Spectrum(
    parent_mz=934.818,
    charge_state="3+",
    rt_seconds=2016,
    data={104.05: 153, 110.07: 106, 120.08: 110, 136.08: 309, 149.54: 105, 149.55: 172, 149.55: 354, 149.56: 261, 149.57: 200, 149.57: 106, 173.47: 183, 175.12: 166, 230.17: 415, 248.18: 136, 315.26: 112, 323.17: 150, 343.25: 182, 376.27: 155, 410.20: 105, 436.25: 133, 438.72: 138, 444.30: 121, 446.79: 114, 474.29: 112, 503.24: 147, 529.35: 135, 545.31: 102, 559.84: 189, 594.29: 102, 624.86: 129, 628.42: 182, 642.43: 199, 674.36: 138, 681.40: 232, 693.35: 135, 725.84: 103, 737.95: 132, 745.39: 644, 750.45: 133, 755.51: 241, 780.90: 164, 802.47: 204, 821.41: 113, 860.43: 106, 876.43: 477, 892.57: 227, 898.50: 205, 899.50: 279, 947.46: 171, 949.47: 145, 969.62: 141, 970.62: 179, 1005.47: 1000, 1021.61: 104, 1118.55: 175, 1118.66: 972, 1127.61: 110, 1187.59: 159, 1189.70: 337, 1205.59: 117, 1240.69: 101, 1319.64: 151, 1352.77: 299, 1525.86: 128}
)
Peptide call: [TMT6plex]-TVDEAMEISNMYAPEHLILQLR 0.99
Formula: C120[13C]4H201N30[15N]O38S2; Calculated monoisotopic mass: 2801.4295 Da; Share of listed intensity explained: 53%; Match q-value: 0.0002; Organism: Chaetomium thermophilum; Precursor neutral mass: 2801.432 Da; Residues the ladder does not order: T1-D3, L19-L21
Assignments:
- imm M, 104.05
- imm H, 110.07
- imm Y, 136.08
- y1, 175.12
- cleaved tag, 230.17
- y7²⁺, 446.79
- y4, 529.35
- b3, 545.31
- y9²⁺, 559.84
- y5, 642.43
- b4, 674.36
- b5, 745.39
- y6, 755.51
- b6, 876.43
- y7, 892.57
- b7, 1005.47
- y8, 1021.61
- b8, 1118.55
- y9, 1118.66
- b9-H2O, 1187.59
- y10, 1189.70
- b9, 1205.59
- b10, 1319.64
- y11, 1352.77

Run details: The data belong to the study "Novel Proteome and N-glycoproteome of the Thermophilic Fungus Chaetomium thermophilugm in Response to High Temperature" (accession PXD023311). Species of origin: Thermochaetoides thermophila. The sample: strain: CGMCC 3.17990; material: mycelium; medium: CCM medium; time: 3 days growth; temperature: 30, 50 and 55 °C mixed in one TMT set; fraction: 3. Digestion: trypsin. Acquisition details: instrument Q Exactive Plus, fragmentation HCD.